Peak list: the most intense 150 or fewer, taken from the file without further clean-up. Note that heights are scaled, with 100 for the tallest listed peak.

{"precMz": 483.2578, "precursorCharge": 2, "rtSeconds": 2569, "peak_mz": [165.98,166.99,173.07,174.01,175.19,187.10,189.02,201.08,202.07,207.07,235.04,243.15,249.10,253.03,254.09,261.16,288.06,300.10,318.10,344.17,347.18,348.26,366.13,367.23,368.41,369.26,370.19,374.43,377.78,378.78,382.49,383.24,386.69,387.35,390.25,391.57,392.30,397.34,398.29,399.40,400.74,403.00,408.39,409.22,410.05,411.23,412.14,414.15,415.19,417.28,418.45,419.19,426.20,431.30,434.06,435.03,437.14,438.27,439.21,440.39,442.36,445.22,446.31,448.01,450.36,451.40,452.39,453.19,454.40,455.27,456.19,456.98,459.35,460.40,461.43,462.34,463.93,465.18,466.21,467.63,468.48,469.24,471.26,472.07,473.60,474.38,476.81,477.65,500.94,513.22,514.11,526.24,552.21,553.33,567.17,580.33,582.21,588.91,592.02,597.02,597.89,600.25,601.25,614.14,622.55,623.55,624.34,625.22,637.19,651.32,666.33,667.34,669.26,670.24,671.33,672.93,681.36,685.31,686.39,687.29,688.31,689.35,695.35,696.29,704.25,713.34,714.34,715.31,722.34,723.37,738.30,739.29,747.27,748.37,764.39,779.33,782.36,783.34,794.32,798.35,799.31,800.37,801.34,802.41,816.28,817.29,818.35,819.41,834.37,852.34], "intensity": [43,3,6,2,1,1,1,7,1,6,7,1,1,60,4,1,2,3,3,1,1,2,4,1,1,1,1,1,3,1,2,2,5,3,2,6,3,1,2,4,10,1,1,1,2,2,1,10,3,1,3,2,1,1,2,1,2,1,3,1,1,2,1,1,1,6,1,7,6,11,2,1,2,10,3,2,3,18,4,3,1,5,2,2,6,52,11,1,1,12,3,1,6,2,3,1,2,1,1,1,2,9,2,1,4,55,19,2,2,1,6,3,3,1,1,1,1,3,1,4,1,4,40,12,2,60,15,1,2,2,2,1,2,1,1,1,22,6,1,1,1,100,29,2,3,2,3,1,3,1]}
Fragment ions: 165.98 y1, 235.04 y2-H2O, 253.03 y2, 366.13 y3, 367.23 y3+i, 400.74 b7^2, 414.15 b3, 415.19 b3+i, 453.19 y4, 474.38 parent-H2O^2, 513.22 b4, 514.11 b4+i, 552.21 y5, 553.33 y5+i, 582.21 b5-H2O, 600.25 b5, 601.25 b5+i, 685.31 a6, 689.35 y6, 695.35 b6-H2O, 696.29 b6-H2O+i, 713.34 b6, 714.34 b6+i, 782.36 b7-H2O, 783.34 b7-H2O+i, 800.37 b7, 801.34 b7+i, 834.37 y7-H2O
Sequences that fit:
1) LYHVSISF (0.99)
Elemental formula: C47H68N10O12 | Mass error: -0.8 ppm | Bonds covered: 6 of 7 | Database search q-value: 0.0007 | Precursor neutral mass: 964.501 Da | Cleavage: one end was not made by the enzyme | Stretches of unproven order: L1-Y2

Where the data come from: Spectra were recorded on Orbitrap Fusion ETD using CID fragmentation. Fragment tolerance: 0.5 m/z. Sample: chemically synthesised peptides.